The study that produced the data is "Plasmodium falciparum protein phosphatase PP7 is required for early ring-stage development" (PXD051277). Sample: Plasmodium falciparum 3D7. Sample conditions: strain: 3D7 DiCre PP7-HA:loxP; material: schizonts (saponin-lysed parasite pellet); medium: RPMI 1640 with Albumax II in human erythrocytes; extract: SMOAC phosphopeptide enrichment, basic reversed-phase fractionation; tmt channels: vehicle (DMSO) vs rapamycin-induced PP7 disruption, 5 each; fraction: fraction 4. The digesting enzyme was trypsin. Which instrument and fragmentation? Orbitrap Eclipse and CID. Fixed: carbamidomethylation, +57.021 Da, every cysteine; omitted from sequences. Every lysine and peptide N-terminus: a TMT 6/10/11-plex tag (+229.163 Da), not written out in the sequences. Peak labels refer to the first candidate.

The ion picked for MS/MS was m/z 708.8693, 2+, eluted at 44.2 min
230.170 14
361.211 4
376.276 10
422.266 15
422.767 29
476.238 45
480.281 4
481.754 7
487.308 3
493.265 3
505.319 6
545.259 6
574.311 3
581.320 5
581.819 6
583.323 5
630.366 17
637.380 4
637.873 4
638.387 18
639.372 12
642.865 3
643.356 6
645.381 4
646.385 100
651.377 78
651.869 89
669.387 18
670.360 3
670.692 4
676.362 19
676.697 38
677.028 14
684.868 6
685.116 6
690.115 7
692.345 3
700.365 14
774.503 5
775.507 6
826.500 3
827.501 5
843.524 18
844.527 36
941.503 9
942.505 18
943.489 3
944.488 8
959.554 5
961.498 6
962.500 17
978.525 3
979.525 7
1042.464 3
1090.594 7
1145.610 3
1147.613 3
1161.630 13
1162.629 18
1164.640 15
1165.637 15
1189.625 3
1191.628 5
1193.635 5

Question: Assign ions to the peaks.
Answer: tag ion (230.170), b1 (361.211), y1 (376.276), y5-H3PO4++ (422.266), b2 (476.238), y2-H2O (487.308), y2 (505.319), b3-H3PO4 (545.259), y4 (774.503), y5-H3PO4 (843.524), y5 (941.503), b6-H3PO4 (943.489)

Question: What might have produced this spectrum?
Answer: MDS[Phospho]IREK
Posterior probability: 99%

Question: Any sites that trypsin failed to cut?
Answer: Yes: after R5 (1 in all).

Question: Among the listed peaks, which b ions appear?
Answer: b1 and b2.

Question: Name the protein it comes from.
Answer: Nuclear segregation protein (PF3D7_0617200, C6KT13), residues 176 to 182.

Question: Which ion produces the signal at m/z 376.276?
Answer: The peak at m/z 376.276 is the ion y1, which here means the last residue (K), charge 1+.